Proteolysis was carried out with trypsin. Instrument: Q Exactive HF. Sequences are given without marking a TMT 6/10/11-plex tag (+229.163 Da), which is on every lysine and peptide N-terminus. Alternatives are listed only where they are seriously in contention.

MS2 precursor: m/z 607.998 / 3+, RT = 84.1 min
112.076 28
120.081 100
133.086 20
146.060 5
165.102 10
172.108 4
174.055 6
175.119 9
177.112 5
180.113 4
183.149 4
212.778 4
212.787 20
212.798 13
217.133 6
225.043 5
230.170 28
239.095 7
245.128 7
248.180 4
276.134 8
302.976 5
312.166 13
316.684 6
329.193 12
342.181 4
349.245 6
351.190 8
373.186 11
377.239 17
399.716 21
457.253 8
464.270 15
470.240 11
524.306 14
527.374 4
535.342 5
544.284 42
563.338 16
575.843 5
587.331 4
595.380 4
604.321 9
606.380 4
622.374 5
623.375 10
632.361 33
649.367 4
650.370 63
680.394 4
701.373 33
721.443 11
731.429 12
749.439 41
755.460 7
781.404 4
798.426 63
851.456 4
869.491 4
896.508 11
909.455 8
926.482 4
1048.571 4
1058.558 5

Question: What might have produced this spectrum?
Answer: FSVSVFQPPFQPGR, 99%

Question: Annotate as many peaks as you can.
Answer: Imm-F = 120.081; b4 = 650.370; y7 = 798.426; b5 = 749.439; b4-H2O = 632.361; y6 = 701.373; whole tag = 230.170; y7++ = 399.716; b1 = 377.239; b3 = 563.338; b2 = 464.270; y3-NH3 = 312.166; y3 = 329.193; b5-H2O = 731.429; a5 = 721.443; int FQP = 373.186; b6 = 896.508; int FQPP = 470.240; y3++ = 165.102; y1 = 175.119; y5 = 604.321; y6++ = 351.190; y4 = 457.253; int FQ = 276.134; y8-NH3 = 909.455; int PF = 245.128; int PF-CO = 217.133; a1 = 349.245; a3 = 535.342; a4 = 622.374; y8 = 926.482; int PPF = 342.181; y7-NH3 = 781.404

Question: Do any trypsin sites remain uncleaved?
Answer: None.

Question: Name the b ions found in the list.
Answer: b1, b2, b3, b4, b5 and b6.

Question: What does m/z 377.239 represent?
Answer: Ion b1 is the peak at m/z 377.239: the first residue (F), charge 1+.